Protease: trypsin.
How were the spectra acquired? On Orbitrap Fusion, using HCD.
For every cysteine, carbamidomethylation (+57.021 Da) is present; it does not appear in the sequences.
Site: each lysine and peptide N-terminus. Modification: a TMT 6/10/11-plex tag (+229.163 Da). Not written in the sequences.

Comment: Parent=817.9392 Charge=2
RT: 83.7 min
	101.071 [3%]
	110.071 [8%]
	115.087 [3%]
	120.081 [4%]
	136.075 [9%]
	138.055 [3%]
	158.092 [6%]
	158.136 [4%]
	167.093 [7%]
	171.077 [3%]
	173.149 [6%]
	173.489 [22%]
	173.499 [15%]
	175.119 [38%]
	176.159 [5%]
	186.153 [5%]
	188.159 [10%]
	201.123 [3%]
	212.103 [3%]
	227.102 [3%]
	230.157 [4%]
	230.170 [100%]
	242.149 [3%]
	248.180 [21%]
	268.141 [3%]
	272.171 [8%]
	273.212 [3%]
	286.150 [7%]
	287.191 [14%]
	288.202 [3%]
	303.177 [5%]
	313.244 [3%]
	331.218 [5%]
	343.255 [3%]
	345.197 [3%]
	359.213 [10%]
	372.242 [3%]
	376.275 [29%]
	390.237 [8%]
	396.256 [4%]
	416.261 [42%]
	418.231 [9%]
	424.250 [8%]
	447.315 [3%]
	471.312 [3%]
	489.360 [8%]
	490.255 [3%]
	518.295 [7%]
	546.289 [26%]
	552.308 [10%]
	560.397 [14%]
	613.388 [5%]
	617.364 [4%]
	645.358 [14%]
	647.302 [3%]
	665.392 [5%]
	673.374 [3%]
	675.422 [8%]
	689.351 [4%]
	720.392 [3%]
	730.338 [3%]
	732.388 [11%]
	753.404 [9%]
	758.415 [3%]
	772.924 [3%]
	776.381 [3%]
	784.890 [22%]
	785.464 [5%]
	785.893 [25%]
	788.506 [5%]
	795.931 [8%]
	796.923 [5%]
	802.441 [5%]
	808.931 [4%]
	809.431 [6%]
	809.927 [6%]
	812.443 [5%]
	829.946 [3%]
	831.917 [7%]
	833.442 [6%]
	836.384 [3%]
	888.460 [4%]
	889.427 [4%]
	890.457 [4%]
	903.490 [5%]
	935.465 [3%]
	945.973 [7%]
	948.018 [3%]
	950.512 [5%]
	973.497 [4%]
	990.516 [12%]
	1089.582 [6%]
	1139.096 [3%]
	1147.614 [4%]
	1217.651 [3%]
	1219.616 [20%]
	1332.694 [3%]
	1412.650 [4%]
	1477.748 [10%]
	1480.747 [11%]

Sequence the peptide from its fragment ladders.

The precursor ion (m/z 817.9392, charge 2+) has a neutral mass of 1633.864 Da.

y series, C-terminal residue first, counted from water plus a proton (19.018):
y1 175.119: +156.101 = R
y2 303.177: +128.058 = Q
y3 416.261: +113.084 = L/I
y(n) 802.441: +386.180 = a gap, left open
y(n) 903.490: +101.049 = T
y(n) 990.516: +87.026 = S
y(n) 1089.582: +99.066 = V
y(n) 1217.651: +128.069 = Q
Gap from the last y ion to MH+: 417.22 = perhaps G + M, after taking off the terminal +229.16 (order unknown)

b ladder, read from the N-terminal end, beginning with a proton (1.007):
b1 287.191: +286.184 = G with the terminal +229.16
b2 418.231: +131.040 = M
b3 546.289: +128.058 = Q
b4 645.358: +99.069 = V
b5 732.388: +87.030 = S
b6 833.442: +101.054 = T
b7 890.457: +57.015 = G
b(n) 1219.616: +329.159 = a gap, left open
b(n) 1332.694: +113.078 = L/I
The last b ion falls 284.17 short of MH+ minus water, which corresponds to perhaps Q + R (order unknown)

Sequence with mass gaps: GMQVSTG{329.159}LQR. I and L are not distinguished.

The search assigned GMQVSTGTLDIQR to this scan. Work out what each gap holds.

Gap 329.159 -> TLD (329.159)
Calculated mass 1633.866 Da; observed 1633.864 Da.

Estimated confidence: firm
Peaks accounted for: 230.170 = cleaved tag; 416.261 = y3; 175.119 = y1; 546.289 = b3; 1219.616 = b10; 287.191 = b1; 645.358 = b4; 990.516 = y9; 732.388 = b5; 418.231 = b2; 390.237 = a2; 518.295 = a3; 286.150 = y2-NH3; 809.927 = precursor-NH3++ isotope; 1089.582 = y10; 833.442 = b6; 158.092 = y1-NH3; 809.431 = precursor-NH3++; 303.177 = y2; 802.441 = y7; 903.490 = y8; 617.364 = a4; 808.931 = precursor-H2O++; 890.457 = b7; 973.497 = b8-H2O; 101.071 = immonium Q; 1332.694 = b11; 1217.651 = y11